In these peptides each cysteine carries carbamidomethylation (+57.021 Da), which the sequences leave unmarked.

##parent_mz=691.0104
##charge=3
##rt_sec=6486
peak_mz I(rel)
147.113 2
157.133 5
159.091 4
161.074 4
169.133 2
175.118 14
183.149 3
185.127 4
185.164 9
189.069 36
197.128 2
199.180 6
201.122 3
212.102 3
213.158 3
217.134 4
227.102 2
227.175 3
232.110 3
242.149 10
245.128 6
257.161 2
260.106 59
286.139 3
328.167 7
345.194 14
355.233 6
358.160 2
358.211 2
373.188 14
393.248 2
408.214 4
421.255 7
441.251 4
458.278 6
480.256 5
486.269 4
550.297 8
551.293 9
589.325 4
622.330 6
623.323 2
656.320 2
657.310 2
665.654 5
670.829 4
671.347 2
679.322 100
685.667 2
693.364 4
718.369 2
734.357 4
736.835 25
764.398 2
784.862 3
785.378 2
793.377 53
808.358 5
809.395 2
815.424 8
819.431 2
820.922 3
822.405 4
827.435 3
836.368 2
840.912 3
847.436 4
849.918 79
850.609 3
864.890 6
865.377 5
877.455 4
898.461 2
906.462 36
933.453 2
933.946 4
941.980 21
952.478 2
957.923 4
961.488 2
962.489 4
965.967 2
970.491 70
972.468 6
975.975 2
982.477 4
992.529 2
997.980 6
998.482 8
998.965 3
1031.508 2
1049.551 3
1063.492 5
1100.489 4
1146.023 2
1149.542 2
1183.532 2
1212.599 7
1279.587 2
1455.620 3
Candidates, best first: {"MGALLIDTREYEEEFVR": 0.99}
Chemical formula: C91H143N23O30S
Precursor mass error: +0.1 ppm
Backbone bonds with an ion: 12 of 16
Source protein: Bacteriocin-associated integral membrane protein (BATR1942_20270, A0ABM5M486)
Residues: 414-430
Organism: Bacillus atrophaeus
Order not shown by the fragments: E10-E13, F15-V16
Assignments:
- y1, 175.118
- y3, 421.255
- y4, 550.297
- y8, 1100.489
- y10^2, 679.322
- y11^2, 736.835
- y12^2, 793.377
- y13^2, 849.918
- y14^2, 906.462
- y15^2, 941.980
- y16^2, 970.491
- b2, 189.069
- b3, 260.106
- b4, 373.188
- b5, 486.269
- b8, 815.424
- y2-NH3, 257.161
- y12-NH3^2, 784.862
- y13-H2O^2, 840.912
- y16-H2O^2, 961.488
- b11-H2O^2, 623.323
- a2, 161.074
- a3, 232.110
- a4, 345.194
- a5, 458.278
- internal AL-CO, 157.133
- internal AL, 185.127
- internal LL-CO, 199.180
- internal LL, 227.175
- internal GAL, 242.149
- internal GALL, 355.233

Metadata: Species sampled: Bacillus atrophaeus ATCC 9372. Sample conditions: strain: ATCC 9372; material: spores; extract: SDS-PAGE single band, trypsin digest. The proteins had been digested by trypsin. The measurements were made on Q Exactive HF.